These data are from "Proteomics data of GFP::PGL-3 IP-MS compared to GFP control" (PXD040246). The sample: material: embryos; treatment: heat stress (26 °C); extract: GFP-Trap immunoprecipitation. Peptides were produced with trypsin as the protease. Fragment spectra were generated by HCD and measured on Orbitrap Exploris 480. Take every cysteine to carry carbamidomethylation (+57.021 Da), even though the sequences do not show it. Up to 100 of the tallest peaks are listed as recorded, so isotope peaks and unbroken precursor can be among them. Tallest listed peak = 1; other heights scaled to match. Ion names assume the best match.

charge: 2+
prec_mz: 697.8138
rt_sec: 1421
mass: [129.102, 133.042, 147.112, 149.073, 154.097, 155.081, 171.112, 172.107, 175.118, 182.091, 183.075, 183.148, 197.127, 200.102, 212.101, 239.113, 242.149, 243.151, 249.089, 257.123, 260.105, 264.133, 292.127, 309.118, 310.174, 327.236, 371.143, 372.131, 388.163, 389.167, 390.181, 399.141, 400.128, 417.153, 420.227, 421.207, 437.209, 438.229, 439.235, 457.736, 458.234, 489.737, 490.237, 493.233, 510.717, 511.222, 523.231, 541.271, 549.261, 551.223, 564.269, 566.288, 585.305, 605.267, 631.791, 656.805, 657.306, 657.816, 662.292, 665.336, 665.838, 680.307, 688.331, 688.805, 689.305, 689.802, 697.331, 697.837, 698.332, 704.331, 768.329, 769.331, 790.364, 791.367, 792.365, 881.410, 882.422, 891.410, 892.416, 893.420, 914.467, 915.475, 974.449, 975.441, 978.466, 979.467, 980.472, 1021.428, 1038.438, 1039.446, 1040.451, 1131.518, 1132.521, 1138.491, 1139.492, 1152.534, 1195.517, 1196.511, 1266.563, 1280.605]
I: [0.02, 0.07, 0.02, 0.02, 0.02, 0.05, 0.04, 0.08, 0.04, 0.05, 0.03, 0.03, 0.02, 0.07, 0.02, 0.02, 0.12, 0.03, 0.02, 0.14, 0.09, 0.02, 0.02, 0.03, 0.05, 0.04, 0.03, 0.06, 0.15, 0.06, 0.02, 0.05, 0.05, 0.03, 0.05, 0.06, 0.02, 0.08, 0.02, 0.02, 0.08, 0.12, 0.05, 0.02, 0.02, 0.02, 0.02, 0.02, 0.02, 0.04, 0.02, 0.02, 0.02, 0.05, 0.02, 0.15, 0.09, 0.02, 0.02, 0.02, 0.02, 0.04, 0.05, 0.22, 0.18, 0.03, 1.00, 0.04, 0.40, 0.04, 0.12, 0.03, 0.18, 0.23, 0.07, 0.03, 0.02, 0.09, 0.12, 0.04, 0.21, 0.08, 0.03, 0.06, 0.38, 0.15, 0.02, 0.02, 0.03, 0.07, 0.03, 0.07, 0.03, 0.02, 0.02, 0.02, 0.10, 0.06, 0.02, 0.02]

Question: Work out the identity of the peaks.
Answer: 133.042 -> immonium C(cam), 172.107 -> a2, 175.118 -> y1, 182.091 -> b2-H2O, 183.075 -> b2-NH3, 200.102 -> b2, 239.113 -> b3-H2O, 257.123 -> b3, 399.141 -> b4-H2O, 400.128 -> b4-NH3, 417.153 -> b4, 457.736 -> y8-CH4SO^2, 458.234 -> y4, 489.737 -> y8^2, 490.237 -> y8^2+i, 541.271 -> y5-CH4SO, 605.267 -> y5, 688.805 -> precursor-H2O^2, 689.305 -> precursor-H2O^2+i, 689.802 -> precursor-H2O^2+2i, 704.331 -> y6-CH4SO, 768.329 -> y6, 769.331 -> y6+i, 881.410 -> y7, 914.467 -> y8-CH4SO, 915.475 -> y8-CH4SO+i, 978.466 -> y8, 979.467 -> y8+i, 980.472 -> y8+2i, 1131.518 -> y10-CH4SO, 1132.521 -> y10-CH4SO+i, 1138.491 -> y9, 1139.492 -> y9+i, 1195.517 -> y10, 1196.511 -> y10+i, 1266.563 -> y11

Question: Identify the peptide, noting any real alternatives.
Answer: QAGCPLYM[Oxidation]GPER
Confidence in the match: 99%

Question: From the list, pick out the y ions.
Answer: y1, y4, y5, y6, y7, y8, y9, y10 and y11.

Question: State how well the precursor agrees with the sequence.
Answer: Theoretical m/z = 697.8132, thus error = +0.9 ppm.

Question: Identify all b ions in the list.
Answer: b2, b3 and b4.